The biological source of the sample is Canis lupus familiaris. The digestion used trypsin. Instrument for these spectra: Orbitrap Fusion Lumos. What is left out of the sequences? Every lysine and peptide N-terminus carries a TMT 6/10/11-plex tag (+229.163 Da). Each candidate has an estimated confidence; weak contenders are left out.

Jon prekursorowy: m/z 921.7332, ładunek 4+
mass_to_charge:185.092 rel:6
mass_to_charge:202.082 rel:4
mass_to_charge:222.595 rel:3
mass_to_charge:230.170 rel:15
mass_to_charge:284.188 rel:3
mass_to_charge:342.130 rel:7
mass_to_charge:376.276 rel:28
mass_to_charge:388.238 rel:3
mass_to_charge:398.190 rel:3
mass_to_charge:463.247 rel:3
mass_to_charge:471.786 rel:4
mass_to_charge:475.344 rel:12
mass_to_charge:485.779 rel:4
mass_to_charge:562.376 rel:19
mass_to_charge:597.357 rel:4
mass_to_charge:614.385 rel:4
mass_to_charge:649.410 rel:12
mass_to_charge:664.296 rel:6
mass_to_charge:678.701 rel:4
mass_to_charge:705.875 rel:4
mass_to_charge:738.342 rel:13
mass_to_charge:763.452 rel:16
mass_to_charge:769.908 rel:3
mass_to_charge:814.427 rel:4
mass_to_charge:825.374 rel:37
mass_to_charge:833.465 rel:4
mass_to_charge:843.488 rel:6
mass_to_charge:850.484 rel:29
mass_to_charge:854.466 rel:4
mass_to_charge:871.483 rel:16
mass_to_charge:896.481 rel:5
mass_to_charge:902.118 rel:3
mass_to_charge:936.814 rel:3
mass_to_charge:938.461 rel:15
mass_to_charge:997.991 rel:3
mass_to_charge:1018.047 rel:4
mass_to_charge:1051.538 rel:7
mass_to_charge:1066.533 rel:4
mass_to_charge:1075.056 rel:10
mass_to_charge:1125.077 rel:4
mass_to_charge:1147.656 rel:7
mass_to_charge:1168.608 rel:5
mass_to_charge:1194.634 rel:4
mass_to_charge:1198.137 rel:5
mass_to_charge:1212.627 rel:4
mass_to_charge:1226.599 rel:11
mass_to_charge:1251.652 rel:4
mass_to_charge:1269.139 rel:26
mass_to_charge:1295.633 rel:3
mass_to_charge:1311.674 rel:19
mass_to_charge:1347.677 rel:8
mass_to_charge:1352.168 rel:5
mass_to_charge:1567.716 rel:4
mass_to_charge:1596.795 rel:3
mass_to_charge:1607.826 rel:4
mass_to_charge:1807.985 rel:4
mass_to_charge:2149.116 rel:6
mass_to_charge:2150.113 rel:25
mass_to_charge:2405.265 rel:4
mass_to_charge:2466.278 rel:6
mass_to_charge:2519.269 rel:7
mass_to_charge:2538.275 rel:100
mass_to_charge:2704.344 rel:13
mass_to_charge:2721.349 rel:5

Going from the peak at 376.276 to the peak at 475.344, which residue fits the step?
They sit 99.068 apart, and that matches valine (V) (residue mass 99.068).

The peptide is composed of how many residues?
It contains 29 residues.

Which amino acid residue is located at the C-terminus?
That is lysine (K).

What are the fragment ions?
y1 +K: 376.276
y2 +V: 475.344
y3 +S: 562.376
y4 +S: 649.410
y5 +N: 763.452
y6 +S: 850.484
y9 +PSI: 1147.656
b3 +IRD: 614.385
b5 +QE: 871.483
b6++ +V: 485.779
b9 +PED: 1311.674
b10++ +V: 705.875
b11++ +Q: 769.908
b13 +IR: 1807.985
b15+++ +PE: 678.701
b16 +D: 2149.116
b16++: 1075.056
b20++: 1269.139
b22 +PS: 2721.349
y6-NH3: 833.465
b3-NH3: 597.357
b5-NH3: 854.466
b20-H2O: 2519.269
b22-NH3: 2704.344
b22-H2O++: 1352.168
b27-NH3++: 1596.795
a5: 843.488
PS internal: 185.092
SN internal: 202.082
PED internal: 342.130
intact tag: 230.170

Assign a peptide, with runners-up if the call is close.
IRDQEVPEDVQIRPEDVSSDPSISNSSVK 99%

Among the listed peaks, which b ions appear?
b3, b5, b6, b9, b10, b11, b13, b15, b16, b20 and b22.